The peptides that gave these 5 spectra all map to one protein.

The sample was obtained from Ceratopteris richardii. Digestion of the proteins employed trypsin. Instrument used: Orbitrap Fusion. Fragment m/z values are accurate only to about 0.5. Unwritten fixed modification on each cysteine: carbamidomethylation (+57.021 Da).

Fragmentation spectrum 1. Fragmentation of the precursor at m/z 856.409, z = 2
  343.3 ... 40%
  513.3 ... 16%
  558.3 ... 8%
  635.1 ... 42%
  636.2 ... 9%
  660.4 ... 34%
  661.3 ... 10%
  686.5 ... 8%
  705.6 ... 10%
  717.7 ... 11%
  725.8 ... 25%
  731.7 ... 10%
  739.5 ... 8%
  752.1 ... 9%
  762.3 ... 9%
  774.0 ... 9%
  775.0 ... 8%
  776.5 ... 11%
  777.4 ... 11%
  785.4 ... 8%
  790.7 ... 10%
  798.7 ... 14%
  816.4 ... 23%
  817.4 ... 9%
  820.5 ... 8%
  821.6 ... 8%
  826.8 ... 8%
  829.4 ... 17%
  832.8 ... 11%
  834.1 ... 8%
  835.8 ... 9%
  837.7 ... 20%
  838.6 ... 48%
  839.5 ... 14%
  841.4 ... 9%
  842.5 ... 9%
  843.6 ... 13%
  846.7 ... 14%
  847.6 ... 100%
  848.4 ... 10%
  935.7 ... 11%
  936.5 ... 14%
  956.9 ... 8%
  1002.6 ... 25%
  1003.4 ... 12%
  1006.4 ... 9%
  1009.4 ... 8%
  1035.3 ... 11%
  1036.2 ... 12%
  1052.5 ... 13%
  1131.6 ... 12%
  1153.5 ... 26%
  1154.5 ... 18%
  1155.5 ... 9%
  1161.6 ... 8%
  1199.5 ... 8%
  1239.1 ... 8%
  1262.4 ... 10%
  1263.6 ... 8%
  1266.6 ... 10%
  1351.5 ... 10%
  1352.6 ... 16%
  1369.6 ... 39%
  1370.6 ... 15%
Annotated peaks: 847.6 (p-18^2); 343.3 (y3); 1369.6 (b13); 660.4 (y6); 1002.6 (y10); 816.4 (y8); 1352.6 (b13-17); 513.3 (y5); 1370.6 (b13 iso1); 1052.5 (b10); 1003.4 (y10 iso1); 1131.6 (y11); 1351.5 (b13-18); 661.3 (y6 iso1); 705.6 (y13^2); 817.4 (y8 iso1); 1199.5 (b11); 739.5 (a7)
Likeliest peptide: QSSFMEGEGVFGIPAR
Estimated probability: 99%
Also possible: none

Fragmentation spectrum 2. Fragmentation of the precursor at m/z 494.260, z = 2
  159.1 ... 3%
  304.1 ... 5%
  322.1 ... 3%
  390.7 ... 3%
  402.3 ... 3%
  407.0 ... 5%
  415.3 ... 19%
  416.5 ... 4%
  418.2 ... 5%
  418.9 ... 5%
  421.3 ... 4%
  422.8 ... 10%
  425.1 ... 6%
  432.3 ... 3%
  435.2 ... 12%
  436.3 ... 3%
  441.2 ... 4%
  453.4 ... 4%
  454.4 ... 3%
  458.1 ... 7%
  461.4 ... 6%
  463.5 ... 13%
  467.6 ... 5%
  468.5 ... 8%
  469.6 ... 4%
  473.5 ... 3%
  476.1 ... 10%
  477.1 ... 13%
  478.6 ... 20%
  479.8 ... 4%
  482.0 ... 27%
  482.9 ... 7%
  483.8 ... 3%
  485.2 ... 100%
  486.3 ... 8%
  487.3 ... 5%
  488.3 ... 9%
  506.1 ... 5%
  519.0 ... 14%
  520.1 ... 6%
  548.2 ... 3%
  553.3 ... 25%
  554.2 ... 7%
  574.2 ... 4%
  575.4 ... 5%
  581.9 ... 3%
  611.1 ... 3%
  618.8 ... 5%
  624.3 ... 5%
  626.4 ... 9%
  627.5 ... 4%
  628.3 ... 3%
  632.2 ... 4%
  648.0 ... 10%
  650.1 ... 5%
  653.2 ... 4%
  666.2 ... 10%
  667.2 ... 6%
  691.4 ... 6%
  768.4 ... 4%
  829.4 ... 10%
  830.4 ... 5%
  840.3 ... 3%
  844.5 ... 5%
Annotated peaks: 485.2 (p-18^2); 482.0 (y4); 553.3 (y5); 415.3 (y7^2); 435.2 (b4); 829.4 (y7); 666.2 (y6); 488.3 (b5-18); 482.9 (y4 iso1); 554.2 (y5 iso1); 506.1 (b5); 830.4 (y7 iso1); 304.1 (b3-18); 653.2 (b6); 436.3 (b4 iso1); 322.1 (b3); 159.1 (b2)
Likeliest peptide: GTYLAFTSK
Estimated probability: 99%
Also possible: none

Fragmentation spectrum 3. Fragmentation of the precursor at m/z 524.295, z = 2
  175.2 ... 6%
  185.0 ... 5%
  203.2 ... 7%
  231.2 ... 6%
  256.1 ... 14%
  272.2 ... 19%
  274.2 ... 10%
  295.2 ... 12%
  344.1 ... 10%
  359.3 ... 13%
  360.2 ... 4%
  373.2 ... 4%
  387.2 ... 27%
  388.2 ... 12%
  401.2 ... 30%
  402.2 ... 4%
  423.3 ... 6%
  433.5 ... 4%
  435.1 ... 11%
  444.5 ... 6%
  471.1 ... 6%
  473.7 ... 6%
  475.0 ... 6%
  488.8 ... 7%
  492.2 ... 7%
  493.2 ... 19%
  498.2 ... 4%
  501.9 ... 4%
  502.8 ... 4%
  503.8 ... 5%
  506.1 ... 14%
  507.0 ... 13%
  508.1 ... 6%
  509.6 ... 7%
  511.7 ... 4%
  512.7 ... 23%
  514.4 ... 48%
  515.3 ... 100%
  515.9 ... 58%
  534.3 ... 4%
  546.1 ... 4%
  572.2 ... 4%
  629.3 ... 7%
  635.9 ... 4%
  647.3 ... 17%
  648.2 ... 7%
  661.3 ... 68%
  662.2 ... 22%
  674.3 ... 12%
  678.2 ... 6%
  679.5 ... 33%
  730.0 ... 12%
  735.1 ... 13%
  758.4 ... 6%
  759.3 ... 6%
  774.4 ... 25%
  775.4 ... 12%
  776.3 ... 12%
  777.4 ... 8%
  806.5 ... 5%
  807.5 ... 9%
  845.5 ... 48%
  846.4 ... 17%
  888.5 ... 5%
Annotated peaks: 515.3 (p-18^2); 661.3 (y5); 845.5 (y7); 514.4 (y4); 401.2 (y3); 387.2 (b4); 774.4 (y6); 662.2 (y5 iso1); 272.2 (y2); 846.4 (y7 iso1); 647.3 (b6); 256.1 (b3-18); 776.3 (b7); 775.4 (y6 iso1); 274.2 (b3); 777.4 (b7 iso1); 648.2 (b6 iso1); 203.2 (b2); 629.3 (b6-18); 758.4 (b7-18); 423.3 (y7^2); 185.0 (b2-18); 402.2 (y3 iso1); 534.3 (b5)
Likeliest peptide: TTAIFLEPR
Estimated probability: 99%
Also possible: none

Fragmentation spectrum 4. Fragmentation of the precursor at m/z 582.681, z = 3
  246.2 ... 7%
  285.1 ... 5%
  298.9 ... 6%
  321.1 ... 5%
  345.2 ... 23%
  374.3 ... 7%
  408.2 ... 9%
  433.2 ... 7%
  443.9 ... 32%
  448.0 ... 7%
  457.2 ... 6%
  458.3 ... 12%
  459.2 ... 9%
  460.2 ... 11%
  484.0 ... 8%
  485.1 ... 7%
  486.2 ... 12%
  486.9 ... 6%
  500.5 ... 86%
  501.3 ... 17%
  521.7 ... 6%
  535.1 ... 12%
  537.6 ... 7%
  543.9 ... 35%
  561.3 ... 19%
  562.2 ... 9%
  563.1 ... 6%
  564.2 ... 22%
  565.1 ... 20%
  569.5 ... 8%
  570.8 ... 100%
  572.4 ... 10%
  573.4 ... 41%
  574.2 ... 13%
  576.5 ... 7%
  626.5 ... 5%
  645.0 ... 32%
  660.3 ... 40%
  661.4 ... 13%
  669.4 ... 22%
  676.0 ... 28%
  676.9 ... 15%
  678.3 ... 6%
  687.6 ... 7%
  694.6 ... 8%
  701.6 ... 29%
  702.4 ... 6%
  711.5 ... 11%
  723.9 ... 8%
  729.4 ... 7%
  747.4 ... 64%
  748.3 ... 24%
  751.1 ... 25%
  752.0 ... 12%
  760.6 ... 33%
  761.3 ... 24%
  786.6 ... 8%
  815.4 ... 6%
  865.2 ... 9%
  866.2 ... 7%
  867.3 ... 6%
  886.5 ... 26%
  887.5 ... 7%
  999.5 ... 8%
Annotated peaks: 500.5 (b9^2); 747.4 (y7); 573.4 (y5); 660.3 (y6); 543.9 (b10^2); 760.6 (y14^2); 443.9 (b8^2); 645.0 (b12^2); 701.6 (b13^2); 886.5 (b8); 751.1 (b14^2); 748.3 (y7 iso1); 345.2 (y3); 669.4 (b6-18); 661.4 (y6 iso1); 535.1 (b10-18^2); 458.3 (y4); 408.2 (b7^2); 999.5 (b9); 786.6 (b15^2); 687.6 (b6); 887.5 (b8 iso1); 374.3 (y7^2); 246.2 (y2); 729.4 (y7-18); 815.4 (b7); 457.2 (y9-18^2)
Likeliest peptide: LILHPLQALSSDLVAR
Estimated probability: 99%
Also possible: none

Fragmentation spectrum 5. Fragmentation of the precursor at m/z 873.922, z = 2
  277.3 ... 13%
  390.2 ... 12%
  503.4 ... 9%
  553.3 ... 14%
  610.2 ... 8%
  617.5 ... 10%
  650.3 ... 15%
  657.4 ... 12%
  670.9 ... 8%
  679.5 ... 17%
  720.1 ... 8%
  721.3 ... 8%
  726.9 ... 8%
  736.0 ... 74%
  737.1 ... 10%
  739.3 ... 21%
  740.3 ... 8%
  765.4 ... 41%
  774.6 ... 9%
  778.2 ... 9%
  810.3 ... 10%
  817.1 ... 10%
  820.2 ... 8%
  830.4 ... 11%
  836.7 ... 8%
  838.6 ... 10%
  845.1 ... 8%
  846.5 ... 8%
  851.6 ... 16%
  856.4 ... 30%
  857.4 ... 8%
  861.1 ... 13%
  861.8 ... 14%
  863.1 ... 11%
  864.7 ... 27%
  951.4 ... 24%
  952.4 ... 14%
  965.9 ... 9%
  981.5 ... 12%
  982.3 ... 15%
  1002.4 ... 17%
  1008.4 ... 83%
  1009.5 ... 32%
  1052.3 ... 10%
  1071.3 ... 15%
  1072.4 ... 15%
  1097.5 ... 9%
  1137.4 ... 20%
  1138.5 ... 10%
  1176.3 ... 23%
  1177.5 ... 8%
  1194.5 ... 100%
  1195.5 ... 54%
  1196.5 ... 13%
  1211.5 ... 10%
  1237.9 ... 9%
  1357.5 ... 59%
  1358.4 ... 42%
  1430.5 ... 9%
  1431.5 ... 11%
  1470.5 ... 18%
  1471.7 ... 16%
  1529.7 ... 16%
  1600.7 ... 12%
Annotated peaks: 1194.5 (y11); 1008.4 (y9); 736.0 (y13^2); 1357.5 (y12); 1195.5 (y11 iso1); 1358.4 (y12 iso1); 765.4 (y7); 1009.5 (y9 iso1); 864.7 (p-18^2); 951.4 (y8); 739.3 (b6); 1137.4 (y10); 1470.5 (y13); 679.5 (y12^2); 1471.7 (y13 iso1); 1529.7 (b13); 650.3 (y6); 982.3 (b8); 952.4 (y8 iso1); 553.3 (b4); 277.3 (b2); 390.2 (b3); 1600.7 (b14); 1138.5 (y10 iso1); 1097.5 (b9); 778.2 (b7-18); 503.4 (y5); 1430.5 (b12); 726.9 (y13-18^2); 610.2 (b5); 721.3 (b6-18); 740.3 (b6 iso1)
Likeliest peptide: IYLYGEGWDFGEVAK
Estimated probability: 99%
Also possible: none

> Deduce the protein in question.
Pullulanase (KP509_33G061600, A0A8T2QRH3).

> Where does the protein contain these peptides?
GTYLAFTSK (473-481), IYLYGEGWDFGEVAK (701-715), LILHPLQALSSDLVAR (1040-1055), QSSFMEGEGVFGIPAR (1056-1071), TTAIFLEPR (1072-1080).

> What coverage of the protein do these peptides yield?
65 of 1081 amino acid residues (6%).